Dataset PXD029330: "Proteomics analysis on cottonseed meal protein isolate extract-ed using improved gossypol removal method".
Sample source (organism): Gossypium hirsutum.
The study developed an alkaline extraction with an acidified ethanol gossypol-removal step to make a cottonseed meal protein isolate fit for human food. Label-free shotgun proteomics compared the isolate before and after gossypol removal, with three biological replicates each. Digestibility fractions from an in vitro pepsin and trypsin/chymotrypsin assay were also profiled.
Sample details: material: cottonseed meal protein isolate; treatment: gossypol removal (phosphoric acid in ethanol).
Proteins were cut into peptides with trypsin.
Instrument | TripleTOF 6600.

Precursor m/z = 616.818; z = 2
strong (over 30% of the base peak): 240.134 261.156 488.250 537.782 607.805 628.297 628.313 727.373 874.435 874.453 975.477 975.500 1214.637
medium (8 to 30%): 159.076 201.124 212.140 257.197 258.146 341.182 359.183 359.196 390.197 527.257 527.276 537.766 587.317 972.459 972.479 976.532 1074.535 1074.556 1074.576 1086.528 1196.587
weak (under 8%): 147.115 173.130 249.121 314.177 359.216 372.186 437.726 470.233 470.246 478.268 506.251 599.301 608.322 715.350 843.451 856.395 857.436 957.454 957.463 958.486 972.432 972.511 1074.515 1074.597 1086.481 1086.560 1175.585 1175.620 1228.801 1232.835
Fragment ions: y1 at 147.115 | b2 at 159.076 | int(TV-CO) at 173.130 | int(TV) at 201.124 | b3-H2O at 240.134 | b3 at 258.146 | y2 at 261.156 | b4-H2O at 341.182 | b4 at 359.196 | y3-H2O at 372.186 | y3 at 390.197 | y7++ at 437.726 | a5 at 478.268 | y8++ at 488.250 | b5 at 506.251 | y4 at 527.257 | y9++ at 537.782 | b6-H2O at 587.317 | precursor-H2O++ at 607.805 | y5 at 628.297 | y6 at 727.373 | b8 at 843.451 | y7 at 874.435 | y8-H2O at 957.463 | b9 at 972.479 | y8 at 975.500 | y9 at 1074.556 | b10 at 1086.528 | y10 at 1175.620
Interpretation: GTVTFVTHENK
Confidence: 99%
Mods: none | Molecular formula: C54H85N15O18 | Theoretical neutral mass: 1231.6197 Da | Intensity explained: 60% | Residues whose order the peaks leave open: none